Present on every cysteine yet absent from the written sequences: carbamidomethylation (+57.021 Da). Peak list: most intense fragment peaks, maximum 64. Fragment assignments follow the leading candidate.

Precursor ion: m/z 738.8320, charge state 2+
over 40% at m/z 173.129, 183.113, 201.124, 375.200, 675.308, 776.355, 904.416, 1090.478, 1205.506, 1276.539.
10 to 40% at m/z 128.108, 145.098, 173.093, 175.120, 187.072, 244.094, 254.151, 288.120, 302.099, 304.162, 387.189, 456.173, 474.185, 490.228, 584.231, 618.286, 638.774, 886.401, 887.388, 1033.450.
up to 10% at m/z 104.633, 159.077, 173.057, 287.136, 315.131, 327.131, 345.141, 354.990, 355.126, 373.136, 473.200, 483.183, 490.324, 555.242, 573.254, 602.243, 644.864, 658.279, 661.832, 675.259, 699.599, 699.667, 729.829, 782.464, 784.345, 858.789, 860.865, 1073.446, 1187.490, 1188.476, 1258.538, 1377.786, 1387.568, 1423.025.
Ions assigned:
m/z 175.120: y1 +R
m/z 304.162: y2 +E
m/z 375.200: y3 +A
m/z 490.228: y4 +D
m/z 618.286: y5 +Q
m/z 675.308: y6 +G
m/z 776.355: y7 +T
m/z 904.416: y8 +Q
m/z 1033.450: y9 +E
m/z 1090.478: y10 +G
m/z 1205.506: y11 +D
m/z 1276.539: y12 +A
m/z 638.774: y12++
m/z 201.124: b2 +VT
m/z 387.189: b4 +AD
m/z 573.254: b6 +GE
m/z 287.136: y2-NH3
m/z 473.200: y4-NH3
m/z 658.279: y6-NH3
m/z 886.401: y8-H2O
m/z 887.388: y8-NH3
m/z 1073.446: y10-NH3
m/z 1187.490: y11-H2O
m/z 1188.476: y11-NH3
m/z 1258.538: y12-H2O
m/z 183.113: b2-H2O
m/z 254.151: b3-H2O
m/z 555.242: b6-H2O
m/z 784.345: b8-H2O
m/z 173.129: a2
m/z 729.829: p-H2O++
m/z 145.098: internal-TA-CO
m/z 159.077: internal-TG
m/z 173.057: internal-DG
m/z 173.093: internal-TA
m/z 187.072: internal-AD
m/z 244.094: internal-QD
m/z 288.120: internal-TAD
m/z 302.099: internal-DGE
m/z 315.131: internal-GEQ
m/z 345.141: internal-TADG
m/z 373.136: internal-ADGE
Potential peptides:
* VTADGEQTGQDAER	99%
Chemical formula: C57H93N19O27
Share of listed intensity explained: 86%
Bonds covered: 12 of 13
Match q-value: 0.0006
Organism: Homo sapiens
Order not shown by the fragments: V1-T2

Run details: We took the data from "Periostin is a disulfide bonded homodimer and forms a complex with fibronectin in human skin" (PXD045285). Sample source (organism): Homo sapiens. Sample details: material: pulmonary fibroblasts; fraction: gel band 3; extract: silver-stained gel band, in-gel tryptic digest. The digestion used trypsin. Instrument: Orbitrap Eclipse; fragmentation: HCD.